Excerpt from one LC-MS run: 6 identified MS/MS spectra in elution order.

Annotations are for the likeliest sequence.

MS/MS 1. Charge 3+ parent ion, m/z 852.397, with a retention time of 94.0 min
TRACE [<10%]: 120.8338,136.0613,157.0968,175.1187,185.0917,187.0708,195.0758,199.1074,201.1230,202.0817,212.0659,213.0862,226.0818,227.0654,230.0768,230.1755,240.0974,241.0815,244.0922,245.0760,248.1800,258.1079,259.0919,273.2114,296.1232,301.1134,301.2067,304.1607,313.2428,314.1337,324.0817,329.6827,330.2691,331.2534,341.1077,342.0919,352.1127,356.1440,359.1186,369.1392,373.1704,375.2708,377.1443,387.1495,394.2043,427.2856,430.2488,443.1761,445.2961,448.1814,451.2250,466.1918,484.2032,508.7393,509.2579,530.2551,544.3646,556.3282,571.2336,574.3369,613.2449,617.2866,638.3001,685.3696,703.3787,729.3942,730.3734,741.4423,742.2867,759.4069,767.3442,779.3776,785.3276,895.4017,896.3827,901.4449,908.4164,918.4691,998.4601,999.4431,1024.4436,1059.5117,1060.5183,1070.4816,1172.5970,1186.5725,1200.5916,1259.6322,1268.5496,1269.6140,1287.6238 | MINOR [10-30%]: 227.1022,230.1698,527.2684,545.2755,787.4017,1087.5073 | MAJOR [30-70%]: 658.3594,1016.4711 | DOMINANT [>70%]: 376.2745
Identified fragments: {"376.27": "y1", "658.36": "b4", "1016.47": "b7", "545.28": "b3", "787.40": "b5", "1087.51": "b8", "230.17": "cleaved tag", "527.27": "y2", "227.10": "internal PE", "1200.59": "b9", "356.14": "internal PEE", "230.08": "internal ND", "638.30": "y3-H2O", "199.11": "internal PE-CO", "901.44": "b6", "1268.55": "y8", "241.08": "internal EE-H2O", "509.26": "y2-H2O", "767.34": "y4-H2O", "430.25": "b2", "359.12": "internal END", "895.40": "y5-H2O", "484.20": "internal PEEQ", "301.21": "b1", "1269.61": "b10-H2O", "240.10": "internal EQ-H2O", "341.11": "internal END-H2O", "226.08": "internal EN-H2O", "201.12": "internal LS", "742.29": "internal PEEQEE", "896.38": "y5-NH3", "1287.62": "b10", "185.09": "internal SP", "259.09": "internal EE", "1172.60": "a9", "759.41": "a5", "314.13": "internal SPE", "157.10": "internal SP-CO", "369.14": "internal EEQ-H2O", "301.11": "internal NDA", "258.11": "internal EQ", "202.08": "internal ND-CO", "999.44": "b7-NH3", "1259.63": "a10", "1024.44": "y6-H2O", "244.09": "internal EN", "1060.52": "a8 isotope", "613.24": "internal PEEQE", "1059.51": "a8", "443.18": "internal SPEE", "998.46": "b7-H2O", "245.08": "internal ED", "1070.48": "b8-NH3", "296.12": "internal SPE-H2O", "387.15": "internal EEQ", "273.21": "a1", "187.07": "internal DA", "227.07": "internal ED-H2O"}
Potential peptides:
- (+229.16)-AEDIENDALSPEEQEEC(+47.98)K(+229.16) (prob. 0.90)
Formula: C98[13C]8H169N23[15N]2O45S
Share of listed intensity explained: 84%
From protein: E3 SUMO-protein ligase RanBP2 (RANBP2, P49792)
Residues: 691-708

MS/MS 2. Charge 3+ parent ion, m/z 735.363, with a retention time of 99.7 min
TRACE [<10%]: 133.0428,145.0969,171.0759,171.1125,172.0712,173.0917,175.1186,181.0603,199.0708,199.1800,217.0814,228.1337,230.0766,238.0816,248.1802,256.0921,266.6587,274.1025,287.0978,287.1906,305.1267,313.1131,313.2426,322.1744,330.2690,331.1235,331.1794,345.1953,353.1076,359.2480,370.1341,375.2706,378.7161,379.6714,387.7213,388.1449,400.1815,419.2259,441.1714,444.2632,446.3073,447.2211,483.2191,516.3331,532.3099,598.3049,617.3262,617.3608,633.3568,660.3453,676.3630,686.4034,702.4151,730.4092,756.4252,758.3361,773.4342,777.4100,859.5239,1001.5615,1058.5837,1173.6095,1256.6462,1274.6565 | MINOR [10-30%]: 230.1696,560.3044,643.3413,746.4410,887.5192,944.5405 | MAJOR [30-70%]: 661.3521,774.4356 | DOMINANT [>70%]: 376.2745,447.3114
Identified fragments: {"376.27": "y1", "447.31": "y2", "774.44": "b5", "661.35": "b4", "887.52": "b6", "643.34": "b4-H2O", "230.17": "cleaved tag", "560.30": "b3", "746.44": "a5", "944.54": "b7", "447.22": "b2", "756.43": "b5-H2O", "287.10": "internal GGGD", "1173.61": "b10", "598.30": "y3", "532.31": "a3", "1001.56": "b8", "1058.58": "b9", "633.36": "a4", "217.08": "internal DT", "274.10": "internal GDT", "256.09": "internal GDT-H2O", "230.08": "internal GGD", "199.07": "internal DT-H2O", "419.23": "a2", "172.07": "internal GGG", "173.09": "internal TA", "859.52": "a6", "228.13": "internal IGG", "359.25": "y1-NH3", "145.10": "internal TA-CO", "758.34": "y4", "331.12": "internal GGDT", "379.67": "y4 2+", "171.11": "internal IG", "133.04": "Imm-C(cam)", "1274.66": "b11", "1256.65": "b11-H2O", "287.19": "b1"}
Potential peptides:
- (+229.16)-GC(+57.02)ITIIGGGDTATC(+57.02)C(+47.98)AK(+229.16) (prob. 0.90)
Formula: C83[13C]8H156N22[15N]2O32S3
Share of listed intensity explained: 84%
From protein: Phosphoglycerate kinase 1 (PGK1, P00558)
Residues: 366-382

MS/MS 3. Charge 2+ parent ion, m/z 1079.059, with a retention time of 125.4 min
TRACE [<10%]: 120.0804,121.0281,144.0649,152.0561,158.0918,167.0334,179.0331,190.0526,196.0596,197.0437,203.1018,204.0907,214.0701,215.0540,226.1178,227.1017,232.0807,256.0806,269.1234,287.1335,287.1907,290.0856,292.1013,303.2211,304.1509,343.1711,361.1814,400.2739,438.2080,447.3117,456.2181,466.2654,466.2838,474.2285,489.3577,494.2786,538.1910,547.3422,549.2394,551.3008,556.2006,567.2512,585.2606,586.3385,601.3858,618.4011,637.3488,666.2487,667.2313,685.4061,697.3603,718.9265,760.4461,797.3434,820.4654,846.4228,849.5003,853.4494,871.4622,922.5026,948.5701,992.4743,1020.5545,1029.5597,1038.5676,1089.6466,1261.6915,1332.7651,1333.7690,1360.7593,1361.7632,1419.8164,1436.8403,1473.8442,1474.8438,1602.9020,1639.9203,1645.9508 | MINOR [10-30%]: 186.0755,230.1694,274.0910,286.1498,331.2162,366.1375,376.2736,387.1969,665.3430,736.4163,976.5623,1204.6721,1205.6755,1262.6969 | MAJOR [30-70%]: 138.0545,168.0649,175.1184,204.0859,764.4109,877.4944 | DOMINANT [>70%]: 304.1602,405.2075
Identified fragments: {"304.16": "y2", "405.21": "y3", "175.12": "y1", "877.49": "b6", "764.41": "b5", "665.34": "b4", "976.56": "b7", "230.17": "cleaved tag", "286.15": "y2-H2O", "1205.68": "b9 isotope", "736.42": "a5", "1204.67": "b9", "331.22": "b1", "387.20": "y3-H2O", "1262.70": "b10 isotope", "1261.69": "b10", "1361.76": "b11 isotope", "556.20": "y4", "494.28": "b2", "1089.65": "b8", "666.25": "y5-H2O", "1360.76": "b11", "538.19": "y4-H2O", "551.30": "b3", "948.57": "a7", "1474.84": "b12 isotope", "1333.77": "a11 isotope", "1332.77": "a11", "637.35": "a4", "287.13": "y2-NH3", "849.50": "a6", "1473.84": "b12", "797.34": "y6", "158.09": "y1-NH3", "303.22": "a1", "466.28": "a2", "667.23": "y5-NH3"}
Potential peptides:
- (+229.16)-TYGNVLVLDGVIQC(+47.98)TER (prob. 0.90)
Formula: C89[13C]4H154N23[15N]O32S
Share of listed intensity explained: 60%
From protein: Spermidine synthase (SRM, P19623)
Residues: 58-74

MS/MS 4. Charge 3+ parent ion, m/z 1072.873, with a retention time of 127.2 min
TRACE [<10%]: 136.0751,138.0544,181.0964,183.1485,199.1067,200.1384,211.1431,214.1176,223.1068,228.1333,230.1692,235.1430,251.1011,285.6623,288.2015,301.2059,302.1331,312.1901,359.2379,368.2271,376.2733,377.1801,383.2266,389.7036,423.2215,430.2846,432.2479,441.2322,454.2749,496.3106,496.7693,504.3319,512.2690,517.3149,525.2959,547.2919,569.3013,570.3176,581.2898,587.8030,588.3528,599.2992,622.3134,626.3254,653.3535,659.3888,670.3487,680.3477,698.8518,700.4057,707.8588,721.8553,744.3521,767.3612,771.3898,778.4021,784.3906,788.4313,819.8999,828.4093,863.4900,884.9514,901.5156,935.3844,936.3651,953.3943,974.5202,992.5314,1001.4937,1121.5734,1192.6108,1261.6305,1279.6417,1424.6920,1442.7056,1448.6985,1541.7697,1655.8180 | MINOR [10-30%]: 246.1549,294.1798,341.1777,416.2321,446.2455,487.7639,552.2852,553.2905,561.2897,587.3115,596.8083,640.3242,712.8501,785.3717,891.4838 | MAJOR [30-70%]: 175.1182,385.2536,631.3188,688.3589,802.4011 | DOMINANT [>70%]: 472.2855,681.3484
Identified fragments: {"472.29": "y4", "681.35": "b4", "385.25": "y3", "802.40": "y7", "631.32": "b10-H2O 2+", "688.36": "y6", "175.12": "y1", "596.81": "b9 2+", "712.85": "b11-H2O 2+", "553.29": "b3", "561.29": "b8 2+", "416.23": "b2", "640.32": "b10 2+", "587.31": "y5", "341.18": "b4 2+", "487.76": "b7-H2O 2+", "446.25": "b6 2+", "891.48": "b6", "552.29": "b8-H2O 2+", "785.37": "y7-NH3", "294.18": "internal PLT-H2O", "136.08": "Imm-Y", "653.35": "a4", "670.35": "y6-H2O", "230.17": "cleaved tag", "784.39": "y7-H2O", "1121.57": "b8", "828.41": "b13 2+", "389.70": "b5 2+", "953.39": "y8", "496.77": "b7 2+", "1192.61": "b9", "1261.63": "b10-H2O", "312.19": "internal PLT", "1448.70": "y13", "183.15": "internal PL-CO", "181.10": "internal PT-H2O", "771.39": "b12 2+", "1279.64": "b10", "211.14": "internal PL", "383.23": "internal PTIA", "368.23": "y3-NH3", "884.95": "b14 2+", "721.86": "b11 2+", "199.11": "internal PT", "936.37": "y8-NH3", "935.38": "y8-H2O", "1655.82": "b13", "441.23": "internal PLTE", "496.31": "internal PTIAL", "454.27": "y4-H2O", "1541.77": "b12", "992.53": "b7", "974.52": "b7-H2O", "228.13": "y4-NH3 2+", "214.12": "internal VN", "1442.71": "b11", "301.21": "b1", "512.27": "internal PLTEA", "587.80": "b9-H2O 2+", "377.18": "internal YVN", "863.49": "a6", "525.30": "a3", "778.40": "b5", "251.10": "internal SY", "569.30": "y5-H2O", "302.13": "internal TEA", "599.30": "internal PLTEAS", "223.11": "internal SY-CO", "1424.69": "b11-H2O", "288.20": "y2", "819.90": "b13-NH3 2+"}
Potential peptides:
- (+229.16)-ADHQPLTEASYVNLPTIALC(+47.98)NTDSPLR (prob. 0.90)
Formula: C135[13C]4H223N36[15N]O48S
Share of listed intensity explained: 88%

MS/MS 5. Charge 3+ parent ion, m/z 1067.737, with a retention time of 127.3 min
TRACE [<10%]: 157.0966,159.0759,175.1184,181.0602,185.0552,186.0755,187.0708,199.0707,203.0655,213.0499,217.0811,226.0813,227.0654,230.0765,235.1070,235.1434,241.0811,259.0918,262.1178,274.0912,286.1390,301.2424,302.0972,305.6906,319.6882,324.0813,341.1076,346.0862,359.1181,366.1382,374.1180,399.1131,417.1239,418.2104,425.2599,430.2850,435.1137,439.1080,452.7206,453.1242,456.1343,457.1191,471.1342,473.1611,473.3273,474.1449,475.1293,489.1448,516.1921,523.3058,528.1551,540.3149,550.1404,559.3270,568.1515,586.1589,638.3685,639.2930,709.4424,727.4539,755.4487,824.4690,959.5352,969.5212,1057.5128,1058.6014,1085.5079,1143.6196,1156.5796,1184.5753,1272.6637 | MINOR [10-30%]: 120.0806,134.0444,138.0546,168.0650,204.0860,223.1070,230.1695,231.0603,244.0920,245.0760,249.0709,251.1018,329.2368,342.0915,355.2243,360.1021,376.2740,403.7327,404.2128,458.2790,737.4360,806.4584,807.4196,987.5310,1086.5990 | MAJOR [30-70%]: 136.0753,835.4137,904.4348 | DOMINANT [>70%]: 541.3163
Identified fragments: {"541.32": "b3-H3PO4", "904.43": "b6-H2O", "136.08": "Imm-Y", "835.41": "b5", "245.08": "internal ED", "230.17": "cleaved tag", "249.07": "y2", "360.10": "y3-H2O", "458.28": "b2", "120.08": "Imm-F", "807.42": "a5", "231.06": "y2-H2O", "244.09": "internal NE", "134.04": "y1", "1086.60": "b8-H3PO4", "987.53": "b7-H3PO4", "223.11": "internal SY-CO", "329.24": "b1", "737.44": "b5-H3PO4", "251.10": "internal SY", "230.08": "internal ND", "227.07": "internal ED-H2O", "639.29": "b3", "638.37": "b4-H3PO4", "187.07": "internal GE", "1184.58": "b8", "824.47": "b6-H3PO4", "217.08": "internal ED-CO", "226.08": "internal NE-H2O", "417.12": "internal GEDD", "359.12": "internal END", "475.13": "y4-H2O", "301.24": "a1", "341.11": "internal END-H2O", "346.09": "internal DDD", "1085.51": "b7", "241.08": "internal EE-H2O", "157.10": "internal VG", "159.08": "internal GE-CO", "302.10": "internal GED", "1143.62": "b9-H3PO4", "430.29": "a2", "1272.66": "b10-H3PO4", "1156.58": "a8", "489.14": "internal EDDE", "374.12": "internal DEE", "474.14": "internal NDED", "473.16": "internal NEND", "259.09": "internal EE", "1057.51": "a7", "262.12": "internal FN", "286.14": "internal VGE"}
Potential peptides:
- (+229.16)-VET(+79.97)PVSYVGEDDEEDDDFNENDEDD as its M+1 isotope (prob. 0.95)
Formula: C125[13C]4H184N28[15N]O64P
Share of listed intensity explained: 65%
From protein: Transcription factor Dp-1 (TFDP1, Q14186)
Residues: 386-410

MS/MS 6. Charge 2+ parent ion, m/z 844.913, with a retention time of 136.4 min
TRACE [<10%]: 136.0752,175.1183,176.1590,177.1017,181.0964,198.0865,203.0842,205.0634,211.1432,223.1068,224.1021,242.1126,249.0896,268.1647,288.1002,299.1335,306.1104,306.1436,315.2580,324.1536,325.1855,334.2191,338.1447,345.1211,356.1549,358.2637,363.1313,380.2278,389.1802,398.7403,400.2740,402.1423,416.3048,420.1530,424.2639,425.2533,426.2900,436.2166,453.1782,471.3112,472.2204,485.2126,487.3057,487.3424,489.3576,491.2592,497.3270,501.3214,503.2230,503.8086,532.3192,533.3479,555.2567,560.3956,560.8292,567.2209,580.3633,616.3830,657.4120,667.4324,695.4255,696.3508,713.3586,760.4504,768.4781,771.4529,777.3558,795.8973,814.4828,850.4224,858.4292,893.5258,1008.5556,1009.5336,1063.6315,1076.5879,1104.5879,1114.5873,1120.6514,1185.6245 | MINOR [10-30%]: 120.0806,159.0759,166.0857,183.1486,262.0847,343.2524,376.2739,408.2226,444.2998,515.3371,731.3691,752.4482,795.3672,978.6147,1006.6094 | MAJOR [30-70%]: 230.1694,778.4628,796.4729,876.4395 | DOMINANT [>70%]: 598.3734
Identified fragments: {"598.37": "b4-H3PO4", "876.44": "b6-H2O", "796.47": "b6-H3PO4", "230.17": "cleaved tag", "120.08": "Imm-F", "515.34": "b3", "444.30": "b2", "343.25": "b1", "183.15": "internal PL-CO", "1006.61": "b8-H3PO4", "166.09": "y1", "731.37": "y8-CH4SO", "262.08": "internal GGM(+15.99)", "159.08": "internal TG", "795.37": "y8", "325.19": "internal PLGG", "695.43": "b5-H3PO4", "1063.63": "b9-H3PO4", "211.14": "internal PL", "223.11": "y2", "268.16": "internal PLG", "472.22": "internal PLGGM(+15.99)", "324.15": "y3", "249.09": "internal M(+15.99)T", "363.13": "internal GGM(+15.99)T", "1120.65": "b10-H3PO4", "306.11": "internal GM(+15.99)T", "315.26": "a1", "497.33": "b3-H2O", "487.34": "a3", "453.18": "y4-H2O", "205.06": "internal GM(+15.99)", "288.10": "internal GM(+15.99)T-H2O", "777.36": "y8-H2O", "696.35": "b4", "426.29": "b2-H2O", "306.14": "y3-H2O", "567.22": "y6-H2O", "1104.59": "b8", "416.30": "a2", "893.53": "b7-H3PO4", "1076.59": "a8"}
Potential peptides:
- (+229.16)-LTAT(+79.97)PTPLGGM(+15.99)TGF (prob. 0.98)
Formula: C69[13C]4H119N15[15N]O25PS
Share of listed intensity explained: 63%
From protein: Splicing factor 3B subunit 1 (SF3B1, O75533)
Residues: 431-444

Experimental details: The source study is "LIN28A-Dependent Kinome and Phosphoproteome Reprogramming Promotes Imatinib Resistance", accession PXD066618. The specimen is from Homo sapiens. Sample details: material: cells; medium: IMDM with GlutaMAX and 10% fetal bovine serum; extract: pSer/pThr phosphopeptides (Ti4+-IMAC). Protease: trypsin. Instrument used: Q Exactive Plus. Fragmentation used: HCD.